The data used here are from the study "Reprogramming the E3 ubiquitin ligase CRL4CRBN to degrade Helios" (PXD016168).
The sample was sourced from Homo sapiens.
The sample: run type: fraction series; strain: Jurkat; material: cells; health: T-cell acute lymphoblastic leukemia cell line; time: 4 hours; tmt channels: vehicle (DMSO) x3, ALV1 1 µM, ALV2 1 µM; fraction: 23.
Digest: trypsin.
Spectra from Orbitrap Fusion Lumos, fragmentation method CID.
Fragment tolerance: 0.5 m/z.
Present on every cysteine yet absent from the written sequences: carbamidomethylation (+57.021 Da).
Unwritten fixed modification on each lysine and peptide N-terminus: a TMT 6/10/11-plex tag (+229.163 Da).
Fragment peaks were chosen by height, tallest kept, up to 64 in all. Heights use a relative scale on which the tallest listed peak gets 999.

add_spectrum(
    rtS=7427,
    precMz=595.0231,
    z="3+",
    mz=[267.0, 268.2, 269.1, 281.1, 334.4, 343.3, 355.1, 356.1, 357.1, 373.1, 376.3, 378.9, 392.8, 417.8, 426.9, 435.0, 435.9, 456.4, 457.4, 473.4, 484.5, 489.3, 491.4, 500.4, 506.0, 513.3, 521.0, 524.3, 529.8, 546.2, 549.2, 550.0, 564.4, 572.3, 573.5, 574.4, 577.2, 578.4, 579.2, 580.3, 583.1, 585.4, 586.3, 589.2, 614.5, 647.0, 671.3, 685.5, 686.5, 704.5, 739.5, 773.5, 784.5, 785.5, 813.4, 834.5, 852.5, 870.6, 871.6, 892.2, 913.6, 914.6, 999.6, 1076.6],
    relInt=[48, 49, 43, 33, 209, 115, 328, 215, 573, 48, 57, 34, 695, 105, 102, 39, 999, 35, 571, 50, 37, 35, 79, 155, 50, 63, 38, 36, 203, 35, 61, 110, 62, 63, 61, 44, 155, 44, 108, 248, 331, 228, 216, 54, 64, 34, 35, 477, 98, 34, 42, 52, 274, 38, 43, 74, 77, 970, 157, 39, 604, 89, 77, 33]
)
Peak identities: 585.4 -> y5+, 686.5 -> y6+ +T, 773.5 -> y7+ +S, 870.6 -> y8+ +P, 435.9 -> y8++, 999.6 -> y9+ +E, 500.4 -> y9++, 550.0 -> y10++ +V, 513.3 -> b3+ +GII, 614.5 -> b4+ +T, 685.5 -> b5+ +A, 343.3 -> b5++, 784.5 -> b6+ +V, 392.8 -> b6++, 913.6 -> b7+ +E, 457.4 -> b7++, 506.0 -> b8++ +P, 852.5 -> y8-H2O+, 426.9 -> y8-H2O++, 785.5 -> b6+ M+1, 871.6 -> y8+ M+1, 914.6 -> b7+ M+1
Best match: GIITAVEPSTPTVLR
Confidence in the match: secure, 99%
Modified residues: only the fixed ones
Formula: C77[13C]4H140N19[15N]O24
Precursor mass error: +1.2 ppm
Matched intensity: 60%
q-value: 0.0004
Protein match: Nuclear receptor corepressor 2 (NCOR2, Q9Y618)
Location: 1882-1896
Species: Homo sapiens